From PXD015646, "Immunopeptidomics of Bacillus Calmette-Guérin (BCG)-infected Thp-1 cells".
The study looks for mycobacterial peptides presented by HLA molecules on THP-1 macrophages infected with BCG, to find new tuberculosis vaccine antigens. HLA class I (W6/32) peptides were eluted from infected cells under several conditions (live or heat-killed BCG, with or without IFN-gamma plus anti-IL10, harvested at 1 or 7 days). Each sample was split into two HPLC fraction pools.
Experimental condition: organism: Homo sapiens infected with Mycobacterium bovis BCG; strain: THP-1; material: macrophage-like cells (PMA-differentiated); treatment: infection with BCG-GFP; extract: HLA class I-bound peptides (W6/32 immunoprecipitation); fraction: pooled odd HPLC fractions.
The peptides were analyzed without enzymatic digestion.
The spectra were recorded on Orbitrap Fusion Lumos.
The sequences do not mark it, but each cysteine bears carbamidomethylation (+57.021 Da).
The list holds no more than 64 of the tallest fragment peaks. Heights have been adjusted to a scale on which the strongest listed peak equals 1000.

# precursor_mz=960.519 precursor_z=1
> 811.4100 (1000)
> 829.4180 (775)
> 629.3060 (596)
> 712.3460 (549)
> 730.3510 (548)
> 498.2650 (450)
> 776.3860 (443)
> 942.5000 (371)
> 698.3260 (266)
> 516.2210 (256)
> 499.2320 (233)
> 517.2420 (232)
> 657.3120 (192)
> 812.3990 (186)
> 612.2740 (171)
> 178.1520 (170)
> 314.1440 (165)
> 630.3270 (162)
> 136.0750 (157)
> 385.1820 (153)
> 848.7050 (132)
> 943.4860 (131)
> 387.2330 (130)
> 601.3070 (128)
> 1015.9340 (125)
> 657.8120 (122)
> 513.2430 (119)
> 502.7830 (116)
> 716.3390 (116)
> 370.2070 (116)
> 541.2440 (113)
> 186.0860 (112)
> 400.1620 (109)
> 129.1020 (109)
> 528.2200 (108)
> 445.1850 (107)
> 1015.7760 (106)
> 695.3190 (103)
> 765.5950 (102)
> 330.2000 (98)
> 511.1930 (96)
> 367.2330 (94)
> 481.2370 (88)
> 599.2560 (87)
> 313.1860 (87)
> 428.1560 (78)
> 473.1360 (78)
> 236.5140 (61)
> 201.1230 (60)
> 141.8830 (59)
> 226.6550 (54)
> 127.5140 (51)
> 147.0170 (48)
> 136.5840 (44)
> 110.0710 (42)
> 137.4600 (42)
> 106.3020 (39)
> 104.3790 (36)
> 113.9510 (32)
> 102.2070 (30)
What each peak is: 811.4100 -> b8-H2O | 829.4180 -> b8 | 629.3060 -> b6 | 712.3460 -> b7-H2O | 730.3510 -> b7 | 498.2650 -> b5 | 776.3860 -> y7 | 942.5000 -> precursor-H2O | 812.3990 -> b8-NH3 | 612.2740 -> b6-NH3 | 314.1440 -> int. QGQ | 630.3270 -> y6-H2O | 385.1820 -> int. AQGQ | 943.4860 -> precursor-NH3 | 601.3070 -> a6 | 370.2070 -> b4 | 186.0860 -> int. QG | 445.1850 -> int. QGQM | 481.2370 -> b5-NH3 | 313.1860 -> b3 | 201.1230 -> int. TV
Call: IAQGQMTVL, very strong, 99%
Modifications: none
Molecular formula: C41H73N11O13S
Theoretical neutral mass: 959.5110 Da
Explained intensity: 60%
From protein: Non-receptor tyrosine-protein kinase TYK2 (TYK2, P29597)
Position in protein: 1114-1122
Observed mass: 959.512 Da